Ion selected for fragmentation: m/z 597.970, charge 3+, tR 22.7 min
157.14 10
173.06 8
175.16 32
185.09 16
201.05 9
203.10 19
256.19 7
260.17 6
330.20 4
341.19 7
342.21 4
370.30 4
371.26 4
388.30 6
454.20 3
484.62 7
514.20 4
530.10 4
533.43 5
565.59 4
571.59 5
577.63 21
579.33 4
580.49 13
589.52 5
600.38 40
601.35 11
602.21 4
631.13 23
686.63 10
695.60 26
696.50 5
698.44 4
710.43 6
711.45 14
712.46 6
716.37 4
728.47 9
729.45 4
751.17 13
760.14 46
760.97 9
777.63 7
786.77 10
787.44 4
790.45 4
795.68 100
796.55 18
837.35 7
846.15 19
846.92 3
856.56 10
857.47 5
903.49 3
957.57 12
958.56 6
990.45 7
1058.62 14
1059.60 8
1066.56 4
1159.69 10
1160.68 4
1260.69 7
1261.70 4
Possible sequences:
1. TTAEETTTTKQPDQIK | 0.99
Bond coverage: 13 of 15 | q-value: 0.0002 | Order not fixed by the main ion series: P12-D13, I15-K16
Assignments:
157.14 10 ?
173.06 8 ?
175.16 32 a2
185.09 16 b2-H2O
201.05 9 ?
203.10 19 b2
256.19 7 b3-H2O
260.17 6 y2
330.20 4 ?
341.19 7 ?
342.21 4 ?
370.30 4 y3-H2O
371.26 4 ?
388.30 6 y3
454.20 3 ?
484.62 7 ?
514.20 4 b5-H2O
530.10 4 ?
533.43 5 ?
565.59 4 ?
571.59 5 ?
577.63 21 ?
579.33 4 ?
580.49 13 y10^2+
589.52 5 ?
600.38 40 y5
601.35 11 y5 isotope
602.21 4 ?
631.13 23 y11^2+
686.63 10 y12-H2O^2+
695.60 26 y12^2+
696.50 5 ?
698.44 4 ?
710.43 6 y6-H2O
711.45 14 y6-NH3
712.46 6 y6-NH3 isotope
716.37 4 b7-H2O
728.47 9 y6
729.45 4 y6 isotope
751.17 13 ?
760.14 46 y13^2+
760.97 9 ?
777.63 7 ?
786.77 10 ?
787.44 4 ?
790.45 4 ?
795.68 100 y14^2+
796.55 18 ?
837.35 7 ?
846.15 19 y15^2+
846.92 3 ?
856.56 10 y7
857.47 5 y7 isotope
903.49 3 ?
957.57 12 y8
958.56 6 y8 isotope
990.45 7 ?
1058.62 14 y9
1059.60 8 y9 isotope
1066.56 4 ?
1159.69 10 y10
1160.68 4 y10 isotope
1260.69 7 y11
1261.70 4 y11 isotope

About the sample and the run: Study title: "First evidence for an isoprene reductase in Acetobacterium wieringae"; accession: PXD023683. Experimental condition: organism: enrichment culture (Acetobacterium wieringae and Comamonas sp.); material: cells; medium: H2/bicarbonate minimal medium; treatment: no isoprene; time: 10 days. Proteolytic enzyme: trypsin. For these measurements the instrument was Orbitrap Fusion Lumos and fragmentation was done by HCD. MS2 resolution: low (0.5 m/z tolerance).